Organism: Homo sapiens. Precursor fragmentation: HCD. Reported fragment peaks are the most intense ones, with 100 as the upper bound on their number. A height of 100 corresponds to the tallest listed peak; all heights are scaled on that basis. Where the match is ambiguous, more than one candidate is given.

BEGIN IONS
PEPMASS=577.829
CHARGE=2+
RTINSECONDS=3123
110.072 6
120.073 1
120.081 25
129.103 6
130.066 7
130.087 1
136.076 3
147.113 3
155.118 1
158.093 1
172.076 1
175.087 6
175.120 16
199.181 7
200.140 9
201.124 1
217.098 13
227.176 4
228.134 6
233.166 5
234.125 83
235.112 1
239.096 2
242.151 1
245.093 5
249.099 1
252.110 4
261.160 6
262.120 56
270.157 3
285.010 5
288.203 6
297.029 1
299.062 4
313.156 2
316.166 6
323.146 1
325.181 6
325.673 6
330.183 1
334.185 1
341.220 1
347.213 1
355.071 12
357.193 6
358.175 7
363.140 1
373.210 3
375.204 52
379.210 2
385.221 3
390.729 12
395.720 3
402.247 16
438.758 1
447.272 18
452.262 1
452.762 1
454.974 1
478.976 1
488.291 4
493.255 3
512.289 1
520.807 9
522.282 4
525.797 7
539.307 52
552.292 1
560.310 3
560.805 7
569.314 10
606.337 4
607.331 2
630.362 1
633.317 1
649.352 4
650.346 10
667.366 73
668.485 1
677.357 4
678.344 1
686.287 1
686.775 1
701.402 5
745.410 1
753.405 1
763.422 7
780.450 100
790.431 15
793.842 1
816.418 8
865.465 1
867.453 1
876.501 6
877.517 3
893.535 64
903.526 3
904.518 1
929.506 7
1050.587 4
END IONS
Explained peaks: 175.12 -> y1, 288.20 -> y2, 402.25 -> y3, 539.31 -> y4, 270.16 -> y4²⁺, 667.37 -> y5, 334.19 -> y5²⁺, 780.45 -> y6, 390.73 -> y6²⁺, 893.54 -> y7, 447.27 -> y7²⁺, 520.81 -> y8²⁺, 262.12 -> b2, 375.20 -> b3, 488.29 -> b4, 753.41 -> b6, 867.45 -> b7, 158.09 -> y1-NH3, 385.22 -> y3-NH3, 522.28 -> y4-NH3, 650.35 -> y5-NH3, 325.67 -> y5-NH3²⁺, 763.42 -> y6-NH3, 876.50 -> y7-NH3, 438.76 -> y7-NH3²⁺, 512.29 -> y8-NH3²⁺, 245.09 -> b2-NH3, 357.19 -> b3-H2O, 358.18 -> b3-NH3, 234.13 -> a2, 569.31 -> parent-NH3²⁺, 199.18 -> int. LL-CO, 200.14 -> int. NI-CO, 227.18 -> int. LL, 228.13 -> int. NI, 233.17 -> int. FL-CO, 242.15 -> int. LQ, 252.11 -> int. HN, 261.16 -> int. FL, 379.21 -> int. LQH, 493.26 -> int. LQHN, 110.07 -> imm. H, 120.08 -> imm. F
Match: NFLLQHNIR (0.99)
Modified residues: none
Bond coverage: 8 of 8
Precursor neutral mass: 1153.643 Da
Residues the ladder does not order: none